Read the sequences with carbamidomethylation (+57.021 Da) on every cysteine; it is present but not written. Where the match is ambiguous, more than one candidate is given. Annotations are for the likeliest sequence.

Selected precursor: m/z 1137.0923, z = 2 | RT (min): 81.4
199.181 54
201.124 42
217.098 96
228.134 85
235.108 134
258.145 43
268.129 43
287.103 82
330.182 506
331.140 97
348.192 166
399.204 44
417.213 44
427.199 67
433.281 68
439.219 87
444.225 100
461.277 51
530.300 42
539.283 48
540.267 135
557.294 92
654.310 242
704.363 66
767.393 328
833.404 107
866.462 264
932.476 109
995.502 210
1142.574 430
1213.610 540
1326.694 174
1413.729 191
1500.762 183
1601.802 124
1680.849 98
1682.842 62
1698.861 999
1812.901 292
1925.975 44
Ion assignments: 439.219 y3 +YEK, 540.267 y4 +T, 654.310 y5 +N, 767.393 y6 +L, 866.462 y7 +V, 995.502 y8 +E, 1142.574 y9 +F, 1213.610 y10 +A, 1326.694 y11 +L, 1413.729 y12 +S, 1500.762 y13 +S, 1601.802 y14 +T, 1698.861 y15 +P, 1812.901 y16 +N, 1925.975 y17 +I, 235.108 b2 +FS, 348.192 b3 +I, 461.277 b4 +I, 258.145 y2-18, 1680.849 y15-18, 217.098 b2-18, 330.182 b3-18, 433.281 a4, 201.124 int SI, 228.134 int IN, 557.294 int PTSSLA
Shortlist:
#1 FSIINPTSSLAFEVLNTYEK 0.99
PTMs: none
Chemical formula: C105H161N23O33
Calculated mass: 2272.1627 Da
Cleavages seen: 16 of 19
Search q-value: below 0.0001
From protein: HEAT repeat domain-containing protein (FUT82_09015, A0A0B7GSG4)
Precursor neutral mass: 2272.170 Da
Order not fixed by the main ion series: F1-S2, Y18-K20

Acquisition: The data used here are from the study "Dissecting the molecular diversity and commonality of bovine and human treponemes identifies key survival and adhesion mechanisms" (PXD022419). Experimental condition: organism: Treponema phagedenis; material: cell pellet. Proteolysis: trypsin. The instrument used was Q Exactive.